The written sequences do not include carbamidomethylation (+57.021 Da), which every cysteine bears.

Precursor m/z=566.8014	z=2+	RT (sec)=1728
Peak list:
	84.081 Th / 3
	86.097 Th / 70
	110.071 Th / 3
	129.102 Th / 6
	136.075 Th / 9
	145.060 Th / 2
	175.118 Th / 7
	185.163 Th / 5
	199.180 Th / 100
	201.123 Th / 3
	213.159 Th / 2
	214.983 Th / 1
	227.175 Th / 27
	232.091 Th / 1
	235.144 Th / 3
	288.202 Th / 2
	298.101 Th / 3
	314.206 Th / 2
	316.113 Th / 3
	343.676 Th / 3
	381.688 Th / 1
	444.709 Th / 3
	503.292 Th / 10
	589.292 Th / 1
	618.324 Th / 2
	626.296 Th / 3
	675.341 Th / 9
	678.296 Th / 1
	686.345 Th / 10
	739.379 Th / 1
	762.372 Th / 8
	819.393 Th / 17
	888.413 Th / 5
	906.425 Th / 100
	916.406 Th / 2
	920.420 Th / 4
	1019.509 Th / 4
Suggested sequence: LISGSGDNTLR
Certainty: firm, 99%
PTMs: none; Calculated monoisotopic mass: 1131.5884 Da; Error: -0.1 ppm; Bonds covered: 9 of 10; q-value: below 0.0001; Measured neutral mass: 1131.588 Da; Order not shown by the fragments: N8-T9
Peak annotations: 86.10: imm L/I; 145.06: internal SG; 175.12: y1; 199.18: a2; 201.12: internal IS; 227.18: b2; 232.09: internal SGS; 288.20: y2; 314.21: b3; 381.69: y7 2+; 444.71: y9-H2O 2+; 503.29: y4; 618.32: y5; 675.34: y6; 762.37: y7; 819.39: y8; 888.41: y9-H2O; 906.43: y9; 1019.51: y10

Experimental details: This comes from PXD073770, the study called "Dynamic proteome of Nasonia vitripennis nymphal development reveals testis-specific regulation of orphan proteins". In terms of species, the sample is from Nasonia vitripennis. Protease for the digest: trypsin. Acquired on Q Exactive HF.